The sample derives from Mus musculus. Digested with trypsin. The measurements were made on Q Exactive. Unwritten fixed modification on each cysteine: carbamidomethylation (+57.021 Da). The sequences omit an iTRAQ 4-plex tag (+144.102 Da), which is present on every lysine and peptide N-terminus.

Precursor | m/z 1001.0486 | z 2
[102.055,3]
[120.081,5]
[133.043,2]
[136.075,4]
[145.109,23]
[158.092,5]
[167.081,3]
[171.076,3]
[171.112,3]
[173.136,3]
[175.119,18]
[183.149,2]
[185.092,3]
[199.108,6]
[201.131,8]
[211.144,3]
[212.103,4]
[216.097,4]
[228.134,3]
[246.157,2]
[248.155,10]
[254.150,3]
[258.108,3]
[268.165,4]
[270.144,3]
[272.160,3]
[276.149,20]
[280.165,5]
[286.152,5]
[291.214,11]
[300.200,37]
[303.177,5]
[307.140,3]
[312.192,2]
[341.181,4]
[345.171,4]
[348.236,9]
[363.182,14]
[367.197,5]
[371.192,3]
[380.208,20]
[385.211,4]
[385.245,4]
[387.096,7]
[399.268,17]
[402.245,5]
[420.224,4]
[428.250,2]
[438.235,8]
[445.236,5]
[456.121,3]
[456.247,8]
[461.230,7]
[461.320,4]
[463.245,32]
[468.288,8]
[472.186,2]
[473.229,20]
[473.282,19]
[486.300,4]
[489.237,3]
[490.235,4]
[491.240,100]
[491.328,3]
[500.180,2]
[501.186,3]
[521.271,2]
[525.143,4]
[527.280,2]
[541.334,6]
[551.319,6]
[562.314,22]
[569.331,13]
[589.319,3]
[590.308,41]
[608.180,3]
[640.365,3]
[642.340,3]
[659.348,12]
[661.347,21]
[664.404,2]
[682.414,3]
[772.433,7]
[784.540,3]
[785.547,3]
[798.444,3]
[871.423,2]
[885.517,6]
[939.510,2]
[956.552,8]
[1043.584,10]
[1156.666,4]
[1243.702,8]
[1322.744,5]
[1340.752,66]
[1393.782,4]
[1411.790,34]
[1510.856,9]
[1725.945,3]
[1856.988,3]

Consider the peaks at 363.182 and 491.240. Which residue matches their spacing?
The two peaks differ by 128.058; this matches glutamine (Q), residue mass 128.059.

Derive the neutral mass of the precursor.
Using (m/z − 1.00728) × 2, the mass is 2000.083 Da.

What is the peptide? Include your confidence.
- MSQVAPSLSALIGEAVGAR: 0.99

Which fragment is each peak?
immonium E at 102.055, whole tag at 145.109, y1-NH3 at 158.092, internal PS-H2O at 167.081, internal VA at 171.112, y1 at 175.119, internal PS at 185.092, internal SQ at 216.097, internal QV at 228.134, y2 at 246.157, a1 at 248.155, internal LSA-H2O at 254.150, internal GEA at 258.108, internal VAP at 268.165, internal LSA at 272.160, b1 at 276.149, y3-NH3 at 286.152, y3 at 303.177, b2-H2O at 345.171, b2 at 363.182, internal IGEA at 371.192, internal PSLS at 385.211, internal LSAL at 385.245, y4 at 402.245, internal PSLSA at 456.247, a3 at 463.245, b3-H2O at 473.229, y5 at 473.282, b3 at 491.240, a4 at 562.314, internal PSLSAL at 569.331, b4 at 590.308, y7 at 659.348, b5 at 661.347, y8 at 772.433, y9 at 885.517, y10 at 956.552, y11 at 1043.584, y12 at 1156.666, y13 at 1243.702, y14-H2O at 1322.744, y14 at 1340.752, y15-H2O at 1393.782, y15 at 1411.790, y16 at 1510.856, y18 at 1725.945